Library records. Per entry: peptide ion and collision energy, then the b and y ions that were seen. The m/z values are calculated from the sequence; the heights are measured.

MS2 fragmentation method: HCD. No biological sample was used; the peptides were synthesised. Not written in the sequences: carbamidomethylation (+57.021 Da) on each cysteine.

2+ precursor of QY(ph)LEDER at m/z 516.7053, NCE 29
-----
(175.12 18) y1+
(304.16 100) y2+
(372.10 9) b2+
(419.19 43) y3+
(485.18 3) b3+
(548.23 50) y4+
(614.22 1) b4+
(661.32 51) y5+
(729.25 6) b5+
(904.34 11) y6+
-----

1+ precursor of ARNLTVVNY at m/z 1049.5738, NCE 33
-----
(228.15 38) b2+
(296.12 22) y2+
(342.19 35) b3+
(395.19 11) y3+
(455.27 16) b4+
(494.26 23) y4+
(556.32 20) b5+
(655.39 36) b6+
(754.46 51) b7+
(868.50 100) b8+
-----

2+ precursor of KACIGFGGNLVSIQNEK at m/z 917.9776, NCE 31
-----
(147.11 19) y1+
(200.14 7) b2+
(276.16 14) y2+
(360.17 19) b3+
(390.20 51) y3+
(473.25 29) b4+
(518.26 47) y4+
(530.28 12) b5+
(631.34 25) y5+
(677.34 25) b6+
(718.37 100) y6+
(734.37 7) b7+
(791.39 5) b8+
(817.44 40) y7+
(818.41 5) y15++
(905.43 20) b9+
(1018.51 25) b10+
(1044.57 5) y9+
(1101.59 23) y10+
(1117.58 48) b11+
(1158.61 52) y11+
(1204.61 20) b12+
(1305.68 19) y12+
(1317.70 19) b13+
(1362.70 64) y13+
(1445.76 5) b14+
(1475.79 13) y14+
(1635.82 5) y15+
-----

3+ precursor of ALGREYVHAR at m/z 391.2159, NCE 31
-----
(175.12 18) y1+
(185.13 4) b2+
(192.11 13) y3++
(241.65 2) y4++
(246.16 14) y2+
(323.18 2) y5++
(383.21 31) y3+
(387.70 1) y6++
(398.25 1) b4+
(463.75 2) b8++
(465.75 1) y7++
(482.28 8) y4+
(494.26 100) y8++
(527.29 4) b5+
(550.80 65) y9++
(645.35 4) y5+
(690.36 13) b6+
(774.39 4) y6+
(789.43 6) b7+
(926.48 1) b8+
-----

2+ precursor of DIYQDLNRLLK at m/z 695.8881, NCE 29
-----
(147.11 36) y1+
(229.12 41) b2+
(260.20 20) y2+
(392.18 13) b3+
(500.30 15) y8++
(509.75 29) b8++
(581.83 100) y9++
(638.37 31) y10++
(643.42 11) y5+
(756.51 31) y6+
(871.54 61) y7+
(999.59 55) y8+
(1018.50 22) b8+
(1131.58 33) b9+
(1162.66 42) y9+
(1244.66 52) b10+
-----